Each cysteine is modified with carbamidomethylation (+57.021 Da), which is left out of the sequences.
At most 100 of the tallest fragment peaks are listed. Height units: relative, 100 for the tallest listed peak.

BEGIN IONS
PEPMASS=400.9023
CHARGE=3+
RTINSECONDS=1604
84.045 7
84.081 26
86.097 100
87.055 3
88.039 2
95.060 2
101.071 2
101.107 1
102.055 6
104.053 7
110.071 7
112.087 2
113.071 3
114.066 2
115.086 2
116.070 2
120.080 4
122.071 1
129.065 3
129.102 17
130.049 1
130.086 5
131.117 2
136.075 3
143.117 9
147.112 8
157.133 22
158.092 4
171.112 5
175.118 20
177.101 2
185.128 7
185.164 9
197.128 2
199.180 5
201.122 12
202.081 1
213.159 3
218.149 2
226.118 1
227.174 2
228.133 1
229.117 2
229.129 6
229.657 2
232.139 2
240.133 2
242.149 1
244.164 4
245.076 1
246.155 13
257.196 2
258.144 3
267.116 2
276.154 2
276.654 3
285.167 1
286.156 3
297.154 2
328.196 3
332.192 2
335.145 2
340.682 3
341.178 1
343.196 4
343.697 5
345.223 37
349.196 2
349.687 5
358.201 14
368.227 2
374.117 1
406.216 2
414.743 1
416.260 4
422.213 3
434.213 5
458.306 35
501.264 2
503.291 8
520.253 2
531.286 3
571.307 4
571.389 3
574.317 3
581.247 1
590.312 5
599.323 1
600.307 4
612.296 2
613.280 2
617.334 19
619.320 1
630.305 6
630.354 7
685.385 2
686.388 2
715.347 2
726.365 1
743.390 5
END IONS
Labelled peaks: y1 = 175.118 | y2 = 246.155 | y3 = 345.223 | y4 = 458.306 | y4²⁺ = 229.657 | y5 = 571.389 | y9³⁺ = 358.201 | b2 = 257.196 | b2²⁺ = 129.102 | b4 = 501.264 | b5 = 630.305 | b6 = 743.390 | y1-NH3 = 158.092 | y2-NH3 = 229.129 | y3-NH3 = 328.196 | b3-H2O = 368.227 | b5-H2O = 612.296 | b5-NH3 = 613.280 | b6-NH3 = 726.365 | a1 = 101.107 | internal-VA-CO = 143.117 | internal-VA = 171.112 | internal-LV-CO = 185.164 | internal-IL-CO = 199.180 | internal-LV = 213.159 | internal-IL = 227.174 | internal-KE-H2O = 240.133 | internal-ED = 245.076 | internal-KE = 258.144 | internal-EDE = 374.117 | imm(E-H2O) = 84.045 | imm(K-NH3) = 84.081 | imm(L/I) = 86.097 | imm(D) = 88.039 | imm(E) = 102.055 | imm(R-NH3) = 112.087
Proposed peptides:
1. KKEDEILVAR (very high)
Modifications: none; Monoisotopic mass: 1199.6874 Da; Mass error: -1.9 ppm; Intensity explained: 61%; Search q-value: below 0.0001; Protein match: Chromobox homolog 5 (HP1 alpha homolog, Drosophila) (CBX5, A0A671X7B4); Precursor neutral mass: 1199.685 Da

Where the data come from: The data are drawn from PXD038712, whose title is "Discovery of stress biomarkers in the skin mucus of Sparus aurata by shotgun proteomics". Organism(s): Sparus aurata. Conditions of this sample: material: skin mucus; treatment: hypoxia. The proteins were cleaved with trypsin. Spectra were acquired on Q Exactive.